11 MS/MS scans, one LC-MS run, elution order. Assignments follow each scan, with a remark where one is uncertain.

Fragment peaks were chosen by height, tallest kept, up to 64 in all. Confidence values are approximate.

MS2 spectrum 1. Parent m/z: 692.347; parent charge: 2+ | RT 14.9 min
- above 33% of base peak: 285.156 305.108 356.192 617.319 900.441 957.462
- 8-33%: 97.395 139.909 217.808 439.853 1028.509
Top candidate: AVNAAGPGEPSQASK
Assignment confidence: 0.90
Other candidates: none close
Modified residues: none; Theoretical neutral mass: 1382.6790 Da; Protein match: non-specific serine/threonine protein kinase (PSYICH_LOCUS4557, A0A9P0CR31)
Assignments: 285.16 b3; 356.19 b4; 617.32 y6; 900.44 y9; 957.46 y10; 1028.51 y11

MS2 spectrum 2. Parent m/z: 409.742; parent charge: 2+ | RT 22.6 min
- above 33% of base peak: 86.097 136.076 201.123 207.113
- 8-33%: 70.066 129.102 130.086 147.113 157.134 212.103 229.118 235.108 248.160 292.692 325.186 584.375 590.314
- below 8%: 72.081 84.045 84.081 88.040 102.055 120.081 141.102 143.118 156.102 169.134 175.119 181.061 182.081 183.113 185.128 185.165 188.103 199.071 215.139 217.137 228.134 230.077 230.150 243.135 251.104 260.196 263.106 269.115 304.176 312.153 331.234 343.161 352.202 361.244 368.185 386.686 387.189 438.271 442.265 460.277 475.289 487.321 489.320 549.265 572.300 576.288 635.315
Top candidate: YAPNIIK
Assignment confidence: 0.40
Other candidates: none close
Assignments: 70.07 imm(P); 84.08 imm(K-NH3); 86.10 imm(L/I); 129.10 y1-H2O; 130.09 y1-NH3; 136.08 imm(Y); 147.11 y1; 207.11 a2; 212.10 int. PN; 228.13 int. NI; 235.11 b2; 260.20 y2; 292.69 y5(2+); 325.19 int. PNI; 438.27 int. PNII; 487.32 y4; 584.38 y5

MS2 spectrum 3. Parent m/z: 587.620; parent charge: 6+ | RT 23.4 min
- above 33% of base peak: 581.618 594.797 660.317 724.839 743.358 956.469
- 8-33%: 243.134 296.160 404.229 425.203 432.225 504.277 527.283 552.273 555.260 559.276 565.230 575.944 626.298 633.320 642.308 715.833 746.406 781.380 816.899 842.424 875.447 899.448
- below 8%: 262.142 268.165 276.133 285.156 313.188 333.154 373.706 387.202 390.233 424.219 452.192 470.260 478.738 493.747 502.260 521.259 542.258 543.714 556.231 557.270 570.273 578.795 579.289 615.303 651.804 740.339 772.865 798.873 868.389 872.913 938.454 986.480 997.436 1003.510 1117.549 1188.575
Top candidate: no confident match

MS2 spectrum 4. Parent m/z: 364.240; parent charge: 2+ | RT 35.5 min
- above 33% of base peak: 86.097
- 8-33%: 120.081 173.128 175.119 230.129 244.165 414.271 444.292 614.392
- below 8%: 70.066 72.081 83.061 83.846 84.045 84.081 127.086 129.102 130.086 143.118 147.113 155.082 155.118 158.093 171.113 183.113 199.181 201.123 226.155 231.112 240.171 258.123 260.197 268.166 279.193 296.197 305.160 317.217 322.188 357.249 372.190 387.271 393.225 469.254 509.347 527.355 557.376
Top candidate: LSLPGIK
Assignment confidence: 0.95
Other candidates: none close
Modified residues: none; Theoretical neutral mass: 726.4640 Da; Protein match: Eukaryotic translation initiation factor 3 subunit D (PSYICH_LOCUS6663, A0A9P0CMT1)
Assignments: 70.07 imm(P); 84.08 imm(K-NH3); 86.10 imm(L/I); 127.09 int. PG-CO; 129.10 y1-H2O; 130.09 y1-NH3; 143.12 int. GI-CO; 147.11 y1; 155.08 int. PG; 171.11 int. GI; 173.13 a2; 183.11 b2-H2O; 201.12 b2; 260.20 y2; 268.17 int. LPG; 296.20 b3-H2O; 317.22 y3; 414.27 y4; 527.36 y5; 614.39 y6

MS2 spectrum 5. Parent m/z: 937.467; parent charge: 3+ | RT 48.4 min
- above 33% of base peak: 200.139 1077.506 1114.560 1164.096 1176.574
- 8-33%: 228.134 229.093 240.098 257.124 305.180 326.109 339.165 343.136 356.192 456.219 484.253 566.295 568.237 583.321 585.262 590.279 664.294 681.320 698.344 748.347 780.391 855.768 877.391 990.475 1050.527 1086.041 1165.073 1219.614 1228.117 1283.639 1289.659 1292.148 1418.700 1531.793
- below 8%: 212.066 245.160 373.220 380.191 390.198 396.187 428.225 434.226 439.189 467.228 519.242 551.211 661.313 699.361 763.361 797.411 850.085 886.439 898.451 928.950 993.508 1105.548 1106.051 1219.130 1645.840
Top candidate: unidentified

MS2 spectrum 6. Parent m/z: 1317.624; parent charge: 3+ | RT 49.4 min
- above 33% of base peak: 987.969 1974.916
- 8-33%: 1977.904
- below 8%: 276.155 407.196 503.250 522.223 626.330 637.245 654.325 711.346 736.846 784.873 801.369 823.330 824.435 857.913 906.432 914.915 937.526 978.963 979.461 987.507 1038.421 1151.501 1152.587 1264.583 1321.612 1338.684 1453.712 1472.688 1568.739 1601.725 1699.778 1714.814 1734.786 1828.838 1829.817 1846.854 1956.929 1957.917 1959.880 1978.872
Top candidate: unidentified

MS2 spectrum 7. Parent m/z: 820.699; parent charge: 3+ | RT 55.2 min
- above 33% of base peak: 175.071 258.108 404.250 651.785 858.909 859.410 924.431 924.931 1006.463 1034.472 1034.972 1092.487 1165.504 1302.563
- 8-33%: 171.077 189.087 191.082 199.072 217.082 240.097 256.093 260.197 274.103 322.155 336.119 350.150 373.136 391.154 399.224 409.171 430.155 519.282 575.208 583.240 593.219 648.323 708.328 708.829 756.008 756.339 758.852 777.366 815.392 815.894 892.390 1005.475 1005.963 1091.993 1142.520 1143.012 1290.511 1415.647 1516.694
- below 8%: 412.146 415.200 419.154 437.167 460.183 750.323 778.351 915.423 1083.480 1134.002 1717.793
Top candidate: no peptide assigned
Seems to contain ions of: SSTDGYMSITIHC(cam)LDEEDGSLK (3+), giving 175.07 b2; 260.20 y2; 404.25 y4; 648.32 y6; 777.37 y7; 892.39 y8; 1005.48 y9; 1165.50 y10; 1302.56 y11; 1415.65 y12; 1516.69 y13

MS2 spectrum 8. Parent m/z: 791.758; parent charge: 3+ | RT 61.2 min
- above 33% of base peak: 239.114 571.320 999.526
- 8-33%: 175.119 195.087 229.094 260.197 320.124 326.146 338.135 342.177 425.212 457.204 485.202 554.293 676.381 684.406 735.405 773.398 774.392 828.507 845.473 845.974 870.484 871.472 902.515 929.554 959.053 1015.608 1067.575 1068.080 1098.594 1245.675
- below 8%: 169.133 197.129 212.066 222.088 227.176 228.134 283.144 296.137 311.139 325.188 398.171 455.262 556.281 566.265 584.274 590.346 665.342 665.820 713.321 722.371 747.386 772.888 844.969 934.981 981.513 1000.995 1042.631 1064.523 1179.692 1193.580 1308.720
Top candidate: no peptide assigned

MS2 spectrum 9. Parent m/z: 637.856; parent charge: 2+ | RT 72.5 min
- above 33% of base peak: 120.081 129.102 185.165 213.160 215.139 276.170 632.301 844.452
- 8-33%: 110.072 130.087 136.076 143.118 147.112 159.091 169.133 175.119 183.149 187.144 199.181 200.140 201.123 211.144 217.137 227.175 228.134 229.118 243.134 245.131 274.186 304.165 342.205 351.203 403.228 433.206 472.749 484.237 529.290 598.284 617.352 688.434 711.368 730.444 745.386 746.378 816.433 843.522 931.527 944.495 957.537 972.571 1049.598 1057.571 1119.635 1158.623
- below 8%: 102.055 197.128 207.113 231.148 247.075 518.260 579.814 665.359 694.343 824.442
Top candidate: none found

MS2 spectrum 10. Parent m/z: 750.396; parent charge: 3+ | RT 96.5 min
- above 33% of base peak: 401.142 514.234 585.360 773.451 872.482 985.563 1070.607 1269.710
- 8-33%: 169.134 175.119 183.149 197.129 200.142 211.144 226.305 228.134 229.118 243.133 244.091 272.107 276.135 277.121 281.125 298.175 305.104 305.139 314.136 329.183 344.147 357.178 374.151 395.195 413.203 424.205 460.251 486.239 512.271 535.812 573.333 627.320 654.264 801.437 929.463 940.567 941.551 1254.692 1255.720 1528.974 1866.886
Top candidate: not identified

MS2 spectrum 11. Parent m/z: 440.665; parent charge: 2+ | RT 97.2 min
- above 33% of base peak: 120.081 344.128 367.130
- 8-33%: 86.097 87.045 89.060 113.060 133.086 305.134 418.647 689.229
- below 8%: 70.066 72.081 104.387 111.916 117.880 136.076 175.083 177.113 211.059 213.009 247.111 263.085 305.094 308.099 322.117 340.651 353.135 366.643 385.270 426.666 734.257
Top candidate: no confident match

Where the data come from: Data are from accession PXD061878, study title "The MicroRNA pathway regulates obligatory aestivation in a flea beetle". The biological material was derived from Psylliodes chrysocephalus. Sample conditions: material: whole body, adult females (pool of 4). Digestion enzyme: trypsin. Mass spectrometer: Q Exactive. Fragmentation method: HCD.